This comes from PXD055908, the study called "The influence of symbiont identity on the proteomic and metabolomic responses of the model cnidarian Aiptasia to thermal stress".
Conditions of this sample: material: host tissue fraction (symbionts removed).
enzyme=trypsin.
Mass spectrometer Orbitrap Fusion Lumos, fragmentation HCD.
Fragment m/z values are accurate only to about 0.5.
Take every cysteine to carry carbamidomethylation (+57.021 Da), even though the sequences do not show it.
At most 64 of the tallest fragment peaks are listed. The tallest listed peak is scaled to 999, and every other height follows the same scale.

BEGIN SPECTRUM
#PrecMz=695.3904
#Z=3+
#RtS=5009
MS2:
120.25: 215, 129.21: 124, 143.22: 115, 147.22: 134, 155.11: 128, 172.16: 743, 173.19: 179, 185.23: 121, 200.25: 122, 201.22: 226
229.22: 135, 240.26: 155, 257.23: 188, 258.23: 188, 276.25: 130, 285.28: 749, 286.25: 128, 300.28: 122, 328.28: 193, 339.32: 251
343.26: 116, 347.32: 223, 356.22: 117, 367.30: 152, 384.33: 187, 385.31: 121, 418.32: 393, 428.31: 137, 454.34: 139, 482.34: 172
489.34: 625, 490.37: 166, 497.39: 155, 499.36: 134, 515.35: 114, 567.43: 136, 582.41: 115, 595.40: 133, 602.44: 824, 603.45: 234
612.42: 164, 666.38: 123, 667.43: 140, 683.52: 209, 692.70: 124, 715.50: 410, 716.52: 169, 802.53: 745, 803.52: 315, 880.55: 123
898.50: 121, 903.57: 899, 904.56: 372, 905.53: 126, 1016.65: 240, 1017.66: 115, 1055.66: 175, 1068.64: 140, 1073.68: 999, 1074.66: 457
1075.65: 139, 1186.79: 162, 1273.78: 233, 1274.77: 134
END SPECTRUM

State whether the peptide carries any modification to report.
No modification to report.

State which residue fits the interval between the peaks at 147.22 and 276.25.
The gap comes to 129.03. The residue that fits is glutamate (E), residue mass 129.04.

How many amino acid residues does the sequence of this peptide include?
A total of 21 residues.

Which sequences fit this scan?
#1 GNLVDLAQSLGLTSLIAAAEK - confident, 99%

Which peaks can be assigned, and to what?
{"y(11)+": 1073.68, "y(9)+": 903.57, "y(6)+": 602.44, "b(3)+": 285.28, "y(8)+": 802.53, "b(2)+": 172.16, "y(5)+": 489.34, "y(11)+ iso1": 1074.66, "y(7)+": 715.50, "y(4)+": 418.32, "y(9)+ iso1": 904.56, "y(8)+ iso1": 803.52, "y(10)+": 1016.65, "y(6)+ iso1": 603.45, "y(13)+": 1273.78, "y(3)+": 347.32, "b(7)+": 683.52, "a(3)+": 257.23, "b(4)+": 384.33, "y(11)-H2O+": 1055.66, "b(5)-NH3+": 482.34, "y(7)+ iso1": 716.52, "y(5)+ iso1": 490.37, "b(6)+": 612.42, "y(12)+": 1186.79, "b(10)-H2O++": 497.39, "b(4)-NH3+": 367.30, "b(11)+": 1068.64, "b(5)+": 499.36, "y(13)+ iso1": 1274.77, "y(1)+": 147.22, "b(6)-NH3+": 595.40, "y(2)+": 276.25, "b(2)-NH3+": 155.11, "y(1)-H2O+": 129.21, "b(7)-NH3+": 666.38, "b(9)-H2O+": 880.55, "b(9)+": 898.50, "y(10)+ iso1": 1017.66, "b(12)-H2O++": 582.41}

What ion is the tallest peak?
The ion observed at m/z 1073.68 is y(11)+. It represents the last 11 residues (GLTSLIAAAEK), charge 1+.